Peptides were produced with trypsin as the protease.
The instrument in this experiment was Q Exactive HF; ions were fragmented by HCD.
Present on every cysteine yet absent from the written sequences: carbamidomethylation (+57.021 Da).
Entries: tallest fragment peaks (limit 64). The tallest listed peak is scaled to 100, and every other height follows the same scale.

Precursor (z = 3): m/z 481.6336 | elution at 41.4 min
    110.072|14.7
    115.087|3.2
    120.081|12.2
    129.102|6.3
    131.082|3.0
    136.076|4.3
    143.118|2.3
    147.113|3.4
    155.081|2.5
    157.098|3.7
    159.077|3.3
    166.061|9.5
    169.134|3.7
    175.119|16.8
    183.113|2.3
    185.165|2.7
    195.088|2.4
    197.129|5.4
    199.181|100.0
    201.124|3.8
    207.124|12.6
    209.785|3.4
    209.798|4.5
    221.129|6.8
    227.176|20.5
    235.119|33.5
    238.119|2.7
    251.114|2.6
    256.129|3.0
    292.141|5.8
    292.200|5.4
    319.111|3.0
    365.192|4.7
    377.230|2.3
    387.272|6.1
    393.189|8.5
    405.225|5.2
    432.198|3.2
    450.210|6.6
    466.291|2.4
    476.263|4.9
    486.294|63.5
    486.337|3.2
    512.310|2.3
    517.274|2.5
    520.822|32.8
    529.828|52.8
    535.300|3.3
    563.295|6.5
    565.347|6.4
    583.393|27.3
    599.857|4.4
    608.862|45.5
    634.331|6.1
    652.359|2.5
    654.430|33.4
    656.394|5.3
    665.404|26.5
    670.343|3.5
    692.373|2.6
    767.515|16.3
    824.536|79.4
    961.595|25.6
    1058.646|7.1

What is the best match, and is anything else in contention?
LLSAPHGIAPVLVR
Chance of being right: 0.99

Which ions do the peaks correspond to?
| m/z | ion |
|---|---|
| 110.072 | immonium H |
| 131.082 | int. SA-CO |
| 159.077 | int. SA |
| 169.134 | int. PV-CO |
| 175.119 | y1 |
| 183.113 | int. LS-H2O |
| 195.088 | int. HG |
| 197.129 | int. PV |
| 199.181 | a2 |
| 201.124 | int. LS |
| 207.124 | int. PH-CO |
| 227.176 | b2 |
| 235.119 | int. PH |
| 238.119 | int. SAP-H2O |
| 256.129 | int. SAP |
| 292.141 | int. PHG |
| 292.200 | y5²⁺ |
| 387.272 | y3 |
| 393.189 | int. SAPH |
| 405.225 | int. PHGI |
| 476.263 | int. PHGIA |
| 486.337 | y4 |
| 529.828 | y10²⁺ |
| 565.347 | y11²⁺ |
| 583.393 | y5 |
| 599.857 | y12-H2O²⁺ |
| 608.862 | y12²⁺ |
| 654.430 | y6 |
| 656.394 | y13-H2O²⁺ |
| 665.404 | y13²⁺ |
| 767.515 | y7 |
| 824.536 | y8 |
| 961.595 | y9 |
| 1058.646 | y10 |

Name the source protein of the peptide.
Urease accessory protein UreE (ureE, O30338), residues 7 to 20.

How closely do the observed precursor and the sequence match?
Theory gives m/z 481.6329; the error is then +1.4 ppm.

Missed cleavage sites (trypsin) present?
Zero missed sites.

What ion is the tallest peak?
m/z 199.181 is due to a2, that is, the first 2 residues (LL), charge 1+, minus CO.